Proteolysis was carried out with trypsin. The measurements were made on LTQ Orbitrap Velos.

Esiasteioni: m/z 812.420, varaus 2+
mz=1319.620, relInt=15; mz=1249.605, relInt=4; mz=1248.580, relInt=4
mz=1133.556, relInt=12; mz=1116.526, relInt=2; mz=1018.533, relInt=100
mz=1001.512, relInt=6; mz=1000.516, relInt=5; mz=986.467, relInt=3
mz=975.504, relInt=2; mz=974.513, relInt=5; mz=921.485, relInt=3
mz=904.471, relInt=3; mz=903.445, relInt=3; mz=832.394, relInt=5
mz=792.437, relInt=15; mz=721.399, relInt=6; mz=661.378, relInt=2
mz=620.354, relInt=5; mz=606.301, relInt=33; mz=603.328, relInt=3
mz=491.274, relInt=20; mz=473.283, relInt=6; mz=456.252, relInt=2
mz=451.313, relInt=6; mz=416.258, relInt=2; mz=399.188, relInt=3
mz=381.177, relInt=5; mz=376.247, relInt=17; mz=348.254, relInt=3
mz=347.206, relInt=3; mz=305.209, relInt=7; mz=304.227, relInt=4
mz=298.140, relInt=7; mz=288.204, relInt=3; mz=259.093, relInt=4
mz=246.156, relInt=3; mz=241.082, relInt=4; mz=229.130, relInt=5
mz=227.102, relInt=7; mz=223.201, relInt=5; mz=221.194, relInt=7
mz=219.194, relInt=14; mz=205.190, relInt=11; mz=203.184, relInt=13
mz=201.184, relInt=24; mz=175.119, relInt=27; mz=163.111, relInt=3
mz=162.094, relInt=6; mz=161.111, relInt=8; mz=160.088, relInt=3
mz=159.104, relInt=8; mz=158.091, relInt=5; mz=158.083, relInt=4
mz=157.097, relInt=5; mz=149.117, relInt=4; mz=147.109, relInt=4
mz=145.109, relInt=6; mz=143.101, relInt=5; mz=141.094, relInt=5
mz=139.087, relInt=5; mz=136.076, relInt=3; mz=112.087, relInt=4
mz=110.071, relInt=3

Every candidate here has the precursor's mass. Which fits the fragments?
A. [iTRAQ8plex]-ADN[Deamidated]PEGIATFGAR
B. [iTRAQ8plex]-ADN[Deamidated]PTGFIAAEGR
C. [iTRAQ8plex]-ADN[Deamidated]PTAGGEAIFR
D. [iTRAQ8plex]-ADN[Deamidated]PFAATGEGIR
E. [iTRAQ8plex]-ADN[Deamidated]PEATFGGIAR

Option E, [iTRAQ8plex]-ADN[Deamidated]PEATFGGIAR. Counting the matched b and y ions gives 11 for A, 8 for B, 8 for C, 9 for D and 16 for E.

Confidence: high
Annotated peaks:
112.087 immonium R-NH3
158.091 y1-NH3
175.119 y1
227.102 PE internal
229.130 y2-NH3
246.156 y2
298.140 PEA internal
348.254 a1
376.247 b1
399.188 PEAT internal
416.258 y4
456.252 y5-NH3
473.283 y5
491.274 b2
603.328 y6-NH3
606.301 b3
620.354 y6
721.399 y7
792.437 y8
832.394 b5
903.445 b6
921.485 y9
986.467 b7-H2O
1000.516 y10-H2O
1001.512 y10-NH3
1018.533 y10
1116.526 y11-NH3
1133.556 y11
1248.580 y12